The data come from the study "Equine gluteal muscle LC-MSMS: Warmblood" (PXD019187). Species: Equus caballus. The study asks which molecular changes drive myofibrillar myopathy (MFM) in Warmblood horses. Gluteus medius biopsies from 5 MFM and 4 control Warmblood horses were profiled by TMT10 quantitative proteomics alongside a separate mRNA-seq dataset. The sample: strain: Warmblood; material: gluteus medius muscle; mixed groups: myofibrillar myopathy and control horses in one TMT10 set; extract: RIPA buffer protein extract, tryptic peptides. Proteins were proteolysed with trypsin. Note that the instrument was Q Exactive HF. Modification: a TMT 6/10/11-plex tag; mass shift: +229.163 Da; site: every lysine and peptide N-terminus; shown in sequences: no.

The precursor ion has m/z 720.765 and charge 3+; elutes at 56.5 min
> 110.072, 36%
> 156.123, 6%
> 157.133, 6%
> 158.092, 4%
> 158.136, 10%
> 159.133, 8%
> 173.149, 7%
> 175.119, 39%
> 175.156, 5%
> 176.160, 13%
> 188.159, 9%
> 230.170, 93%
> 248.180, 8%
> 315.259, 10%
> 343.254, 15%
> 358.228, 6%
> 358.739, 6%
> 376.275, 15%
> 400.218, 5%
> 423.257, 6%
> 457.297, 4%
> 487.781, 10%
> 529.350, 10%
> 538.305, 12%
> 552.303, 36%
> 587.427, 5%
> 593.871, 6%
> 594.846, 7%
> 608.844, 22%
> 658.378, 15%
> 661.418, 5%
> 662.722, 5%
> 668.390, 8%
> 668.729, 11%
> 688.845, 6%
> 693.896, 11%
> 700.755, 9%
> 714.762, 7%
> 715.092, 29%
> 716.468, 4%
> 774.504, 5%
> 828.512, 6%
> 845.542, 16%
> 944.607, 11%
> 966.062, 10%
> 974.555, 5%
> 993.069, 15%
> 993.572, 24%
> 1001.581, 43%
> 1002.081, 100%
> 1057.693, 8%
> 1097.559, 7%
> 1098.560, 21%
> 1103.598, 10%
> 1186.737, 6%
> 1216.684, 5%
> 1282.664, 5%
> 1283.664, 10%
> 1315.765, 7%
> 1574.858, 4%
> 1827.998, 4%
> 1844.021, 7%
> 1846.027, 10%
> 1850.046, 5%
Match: KEEEELVALKER (0.99)
Modifications: only the fixed ones
Calculated mass: 2159.2770 Da
Intensity explained: 44%
Bond coverage: 10 of 11
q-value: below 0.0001
Neutral mass: 2159.273 Da
Stretches of unproven order: K10-E11
What each peak is: 158.092 [y1-NH3], 175.119 [y1], 230.170 [cleaved tag], 358.739 [b2(2+)], 423.257 [b3(2+)], 487.781 [b4(2+)], 529.350 [y7(2+)], 552.303 [b5(2+)], 587.427 [b1], 593.871 [y8(2+)], 608.844 [b6(2+)], 658.378 [b7(2+)], 661.418 [y3], 693.896 [b8(2+)], 714.762 [parent-H2O(3+)], 715.092 [parent-NH3(3+)], 716.468 [b2], 774.504 [y4], 828.512 [y5-NH3], 845.542 [y5], 944.607 [y6], 974.555 [b4], 1057.693 [y7], 1103.598 [b5], 1186.737 [y8], 1216.684 [b6]